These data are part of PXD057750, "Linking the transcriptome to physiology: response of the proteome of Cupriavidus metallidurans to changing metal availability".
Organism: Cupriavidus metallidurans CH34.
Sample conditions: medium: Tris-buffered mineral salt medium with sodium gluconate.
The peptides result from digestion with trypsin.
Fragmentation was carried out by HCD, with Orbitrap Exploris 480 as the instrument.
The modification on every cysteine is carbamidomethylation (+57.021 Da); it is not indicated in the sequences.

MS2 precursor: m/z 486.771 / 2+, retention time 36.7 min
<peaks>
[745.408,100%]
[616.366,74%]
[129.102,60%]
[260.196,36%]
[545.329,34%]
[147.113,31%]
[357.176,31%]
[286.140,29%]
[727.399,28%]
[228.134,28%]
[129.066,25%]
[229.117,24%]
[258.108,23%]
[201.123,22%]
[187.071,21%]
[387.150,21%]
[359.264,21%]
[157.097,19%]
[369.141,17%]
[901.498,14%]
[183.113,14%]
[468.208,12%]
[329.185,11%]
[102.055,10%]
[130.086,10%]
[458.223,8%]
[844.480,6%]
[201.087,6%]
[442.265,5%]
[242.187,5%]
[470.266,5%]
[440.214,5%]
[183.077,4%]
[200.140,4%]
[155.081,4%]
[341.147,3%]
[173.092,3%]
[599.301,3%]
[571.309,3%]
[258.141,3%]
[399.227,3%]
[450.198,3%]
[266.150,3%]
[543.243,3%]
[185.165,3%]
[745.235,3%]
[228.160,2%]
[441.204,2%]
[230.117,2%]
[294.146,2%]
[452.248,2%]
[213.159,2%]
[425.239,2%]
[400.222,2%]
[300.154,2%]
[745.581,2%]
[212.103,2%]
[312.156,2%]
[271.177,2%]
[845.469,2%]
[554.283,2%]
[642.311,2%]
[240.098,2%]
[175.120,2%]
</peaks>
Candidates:
1. AGVEAGEVIK - 99%
Share of listed intensity explained: 85%
Cleavages seen: 8 of 9
From protein: Large ribosomal subunit protein uL3 (rplC, Q1LI37)
Position in protein: 72-81
Protein's organism: Cupriavidus metallidurans
Observed mass: 971.527 Da
Order not shown by the fragments: G6-E7
Annotated peaks:
<peaks>
[745.408,100%] "y7"
[616.366,74%] "y6"
[129.102,60%] "y1-H2O"
[260.196,36%] "y2"
[545.329,34%] "y5"
[147.113,31%] "y1"
[357.176,31%] "b4"
[286.140,29%] "int GVE"
[727.399,28%] "y7-H2O"
[228.134,28%] "b3"
[129.066,25%] "b2"
[229.117,24%] "int VE"
[258.108,23%] "int EAG"
[201.123,22%] "int VE-CO"
[187.071,21%] "int GE"
[387.150,21%] "int EAGE"
[359.264,21%] "y3"
[157.097,19%] "int GV"
[369.141,17%] "unassigned"
[901.498,14%] "y9"
[183.113,14%] "unassigned"
[468.208,12%] "unassigned"
[329.185,11%] "a4"
[102.055,10%] "Imm-E"
[130.086,10%] "y1-NH3"
[458.223,8%] "unassigned"
[844.480,6%] "y8"
[201.087,6%] "int EA"
[442.265,5%] "unassigned"
[242.187,5%] "y2-H2O"
[470.266,5%] "unassigned"
[440.214,5%] "unassigned"
[183.077,4%] "int EA-H2O"
[200.140,4%] "a3"
[155.081,4%] "unassigned"
[341.147,3%] "unassigned"
[173.092,3%] "int EA-CO"
[599.301,3%] "unassigned"
[571.309,3%] "unassigned"
[258.141,3%] "unassigned"
[399.227,3%] "int GEVI"
[450.198,3%] "unassigned"
[266.150,3%] "unassigned"
[543.243,3%] "unassigned"
[185.165,3%] "int VI-CO"
[745.235,3%] "unassigned"
[228.160,2%] "unassigned"
[441.204,2%] "unassigned"
[230.117,2%] "unassigned"
[294.146,2%] "unassigned"
[452.248,2%] "unassigned"
[213.159,2%] "int VI"
[425.239,2%] "unassigned"
[400.222,2%] "unassigned"
[300.154,2%] "int VEA"
[745.581,2%] "unassigned"
[212.103,2%] "unassigned"
[312.156,2%] "unassigned"
[271.177,2%] "unassigned"
[845.469,2%] "unassigned"
[554.283,2%] "unassigned"
[642.311,2%] "unassigned"
[240.098,2%] "int EAG-H2O"
[175.120,2%] "unassigned"
</peaks>